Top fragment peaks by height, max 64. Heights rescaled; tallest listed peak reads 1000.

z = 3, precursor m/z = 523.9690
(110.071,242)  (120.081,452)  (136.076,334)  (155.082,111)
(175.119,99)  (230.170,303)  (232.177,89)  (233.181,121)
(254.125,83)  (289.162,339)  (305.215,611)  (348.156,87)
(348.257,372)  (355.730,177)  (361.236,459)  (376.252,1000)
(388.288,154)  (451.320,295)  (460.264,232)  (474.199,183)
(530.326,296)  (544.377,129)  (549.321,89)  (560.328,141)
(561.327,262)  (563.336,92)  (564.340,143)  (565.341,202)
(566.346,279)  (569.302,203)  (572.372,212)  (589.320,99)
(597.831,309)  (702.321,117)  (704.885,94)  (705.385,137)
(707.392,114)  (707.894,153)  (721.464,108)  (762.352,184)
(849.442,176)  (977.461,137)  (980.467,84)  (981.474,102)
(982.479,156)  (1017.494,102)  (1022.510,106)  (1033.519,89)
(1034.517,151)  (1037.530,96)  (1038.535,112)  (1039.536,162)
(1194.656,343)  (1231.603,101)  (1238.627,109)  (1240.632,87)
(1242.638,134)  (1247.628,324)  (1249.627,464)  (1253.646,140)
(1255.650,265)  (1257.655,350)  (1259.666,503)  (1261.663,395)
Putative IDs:
1) (tmtpro)-APGFGDNRK(tmtpro) [90%]
Modified residues: a TMTpro tag on the N-terminus and a TMTpro tag on K9 | Bond coverage: 4 of 8 | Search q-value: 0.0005 | Protein match: 60 kDa heat shock protein, mitochondrial (HSPD1, P10809) | Organism: Homo sapiens | Order not shown by the fragments: P2-G3, F4-D6, N7-R8
Peaks accounted for:
(110.071,242) [n/a]  (120.081,452) [imm. F]  (136.076,334) [n/a]  (155.082,111) [n/a]
(175.119,99) [n/a]  (230.170,303) [n/a]  (232.177,89) [n/a]  (233.181,121) [n/a]
(254.125,83) [n/a]  (289.162,339) [n/a]  (305.215,611) [intact tag]  (348.156,87) [n/a]
(348.257,372) [a_1]  (355.730,177) [n/a]  (361.236,459) [y_3(2+)]  (376.252,1000) [b_1]
(388.288,154) [n/a]  (451.320,295) [y_1]  (460.264,232) [n/a]  (474.199,183) [internal PGFGD]
(530.326,296) [b_3]  (544.377,129) [n/a]  (549.321,89) [n/a]  (560.328,141) [n/a]
(561.327,262) [n/a]  (563.336,92) [n/a]  (564.340,143) [n/a]  (565.341,202) [n/a]
(566.346,279) [n/a]  (569.302,203) [n/a]  (572.372,212) [n/a]  (589.320,99) [y_8-NH3(2+)]
(597.831,309) [y_8(2+)]  (702.321,117) [n/a]  (704.885,94) [n/a]  (705.385,137) [n/a]
(707.392,114) [n/a]  (707.894,153) [n/a]  (721.464,108) [y_3]  (762.352,184) [n/a]
(849.442,176) [b_6]  (977.461,137) [n/a]  (980.467,84) [n/a]  (981.474,102) [n/a]
(982.479,156) [n/a]  (1017.494,102) [n/a]  (1022.510,106) [n/a]  (1033.519,89) [n/a]
(1034.517,151) [n/a]  (1037.530,96) [n/a]  (1038.535,112) [n/a]  (1039.536,162) [n/a]
(1194.656,343) [y_8]  (1231.603,101) [n/a]  (1238.627,109) [n/a]  (1240.632,87) [n/a]
(1242.638,134) [n/a]  (1247.628,324) [n/a]  (1249.627,464) [n/a]  (1253.646,140) [n/a]
(1255.650,265) [n/a]  (1257.655,350) [n/a]  (1259.666,503) [n/a]  (1261.663,395) [n/a]

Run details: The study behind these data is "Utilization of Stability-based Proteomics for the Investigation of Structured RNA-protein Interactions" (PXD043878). The sample was sourced from Homo sapiens. Conditions of this sample: strain: LNCaP; material: nuclear lysate. The proteins were cleaved with trypsin. Acquired on Orbitrap Exploris 480 with HCD.